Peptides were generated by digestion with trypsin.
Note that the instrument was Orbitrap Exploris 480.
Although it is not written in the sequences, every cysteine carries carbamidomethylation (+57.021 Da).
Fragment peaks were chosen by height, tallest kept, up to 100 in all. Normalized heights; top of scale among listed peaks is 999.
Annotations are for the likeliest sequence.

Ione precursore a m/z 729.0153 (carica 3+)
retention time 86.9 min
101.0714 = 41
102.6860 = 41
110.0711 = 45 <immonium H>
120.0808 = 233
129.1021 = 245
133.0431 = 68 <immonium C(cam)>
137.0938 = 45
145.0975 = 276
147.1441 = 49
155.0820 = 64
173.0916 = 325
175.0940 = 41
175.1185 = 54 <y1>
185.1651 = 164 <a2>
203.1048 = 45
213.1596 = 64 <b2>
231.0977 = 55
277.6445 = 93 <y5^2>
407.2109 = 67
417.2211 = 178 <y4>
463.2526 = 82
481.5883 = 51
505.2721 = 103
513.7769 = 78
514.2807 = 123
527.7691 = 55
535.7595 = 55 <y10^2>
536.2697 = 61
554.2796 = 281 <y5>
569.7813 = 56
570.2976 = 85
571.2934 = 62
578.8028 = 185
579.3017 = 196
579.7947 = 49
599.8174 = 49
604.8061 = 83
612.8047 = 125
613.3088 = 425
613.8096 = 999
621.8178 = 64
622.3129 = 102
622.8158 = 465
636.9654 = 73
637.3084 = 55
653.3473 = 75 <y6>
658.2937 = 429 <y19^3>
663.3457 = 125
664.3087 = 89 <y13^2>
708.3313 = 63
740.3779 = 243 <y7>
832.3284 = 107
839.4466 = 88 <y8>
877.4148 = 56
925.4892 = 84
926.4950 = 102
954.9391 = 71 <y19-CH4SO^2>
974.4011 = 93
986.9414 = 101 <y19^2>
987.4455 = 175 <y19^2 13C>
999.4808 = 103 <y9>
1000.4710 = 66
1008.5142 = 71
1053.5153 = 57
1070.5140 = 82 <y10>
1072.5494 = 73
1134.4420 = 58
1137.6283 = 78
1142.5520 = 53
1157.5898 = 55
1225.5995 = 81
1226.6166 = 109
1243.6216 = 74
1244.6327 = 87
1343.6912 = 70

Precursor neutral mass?
2184.024 Da, which is the difference m/z − 1.00728 multiplied by 3.

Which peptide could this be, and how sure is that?
* VIPGLM(ox)ACGEAACVSVHGANR [secure]